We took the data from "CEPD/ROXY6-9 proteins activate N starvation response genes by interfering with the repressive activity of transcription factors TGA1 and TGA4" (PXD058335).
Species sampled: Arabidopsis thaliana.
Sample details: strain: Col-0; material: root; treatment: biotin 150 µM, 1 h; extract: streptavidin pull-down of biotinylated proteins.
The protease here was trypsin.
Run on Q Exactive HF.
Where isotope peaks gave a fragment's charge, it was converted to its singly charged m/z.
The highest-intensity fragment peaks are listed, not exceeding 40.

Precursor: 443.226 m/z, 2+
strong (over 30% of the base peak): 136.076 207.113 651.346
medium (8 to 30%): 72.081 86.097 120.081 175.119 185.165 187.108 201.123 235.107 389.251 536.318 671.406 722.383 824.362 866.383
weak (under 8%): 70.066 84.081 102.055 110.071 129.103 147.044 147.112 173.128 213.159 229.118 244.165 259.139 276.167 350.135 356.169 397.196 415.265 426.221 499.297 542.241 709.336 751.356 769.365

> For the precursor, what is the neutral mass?
884.437 Da, calculated as (m/z − 1.00728) × 2.

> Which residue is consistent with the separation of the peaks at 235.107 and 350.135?
The spacing comes out at 115.028. That corresponds to aspartate (D), residue mass 115.027.

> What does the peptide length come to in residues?
A total of 7 residues.

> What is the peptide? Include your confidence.
YADFLTR
Assignment confidence: 0.99

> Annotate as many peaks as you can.
- y(1), 175.119
- y(2), 276.167
- y(3), 389.251
- y(4), 536.318
- y(5), 651.346
- y(6), 722.383
- b(2), 235.107
- b(3), 350.135
- y(2)-NH3, 259.139
- a(2), 207.113
- immonium L/I, 86.097
- immonium F, 120.081
- immonium Y, 136.076

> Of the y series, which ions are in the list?
y1, y2, y3, y4, y5 and y6.

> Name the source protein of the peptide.
Cleavage stimulation factor subunit 77 (CSTF77, Q8GUP1), residues 408 to 414 (not unique: other genes encoding it, 2).

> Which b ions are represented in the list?
b2 and b3.

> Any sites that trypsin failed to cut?
Zero.